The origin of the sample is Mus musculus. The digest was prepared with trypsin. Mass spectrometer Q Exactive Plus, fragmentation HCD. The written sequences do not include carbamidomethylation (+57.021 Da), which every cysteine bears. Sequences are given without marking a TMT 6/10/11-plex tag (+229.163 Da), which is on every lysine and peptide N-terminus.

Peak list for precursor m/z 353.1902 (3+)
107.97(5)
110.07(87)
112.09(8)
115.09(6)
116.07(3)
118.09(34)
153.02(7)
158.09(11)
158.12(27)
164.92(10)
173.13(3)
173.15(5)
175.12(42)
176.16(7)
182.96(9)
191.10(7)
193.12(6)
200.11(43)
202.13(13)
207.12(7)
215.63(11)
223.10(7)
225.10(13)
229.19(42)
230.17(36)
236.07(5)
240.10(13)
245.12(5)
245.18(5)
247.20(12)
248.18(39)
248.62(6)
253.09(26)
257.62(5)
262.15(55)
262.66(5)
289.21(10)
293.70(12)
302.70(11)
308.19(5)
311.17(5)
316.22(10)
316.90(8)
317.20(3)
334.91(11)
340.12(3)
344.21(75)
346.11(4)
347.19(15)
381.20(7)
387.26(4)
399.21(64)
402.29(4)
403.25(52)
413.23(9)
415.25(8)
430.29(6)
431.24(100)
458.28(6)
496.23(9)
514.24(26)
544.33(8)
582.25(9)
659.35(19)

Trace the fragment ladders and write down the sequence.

The precursor ion at m/z 353.1902 carries charge 3+, so its neutral mass is 1056.549 Da.

Reading from the C-terminal end, the y series starts at water plus a proton (19.018):
y1 175.12: +156.10 = R
y2 262.15: +87.03 = S
y3 399.21: +137.06 = H
y4 514.24: +115.03 = D
Taking the last y ion from MH+ leaves 543.32 = a gap consistent with Q + W, after taking off the terminal +229.16

From a start of one proton (1.007), the b ions read from the N-terminal end:
b1 344.21: +343.20 = N with the terminal +229.16
b2 431.24: +87.03 = S
b3 544.33: +113.09 = L/I
b4 659.35: +115.02 = D
Last b ion to whole peptide (MH+, less water): 380.20 = a gap (residues unknown)

Match = NSLDHSR, mass (calc.) = 1056.552 Da. The mass differences alone cannot distinguish L from I.

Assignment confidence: firm
Annotation: 175.12 is y1, 262.15 is y2, 399.21 is y3, 200.11 is y3²⁺, 514.24 is y4, 257.62 is y4²⁺, 344.21 is b1, 431.24 is b2, 544.33 is b3, 659.35 is b4, 158.09 is y1-NH3, 245.12 is y2-NH3, 381.20 is y3-H2O, 191.10 is y3-H2O²⁺, 496.23 is y4-H2O, 248.62 is y4-H2O²⁺, 413.23 is b2-H2O, 316.22 is a1, 403.25 is a2, 347.19 is p-H2O³⁺, 225.10 is HS internal, 253.09 is DH internal, 340.12 is DHS internal, 110.07 is imm. H, 112.09 is imm. R-NH3, 230.17 is intact tag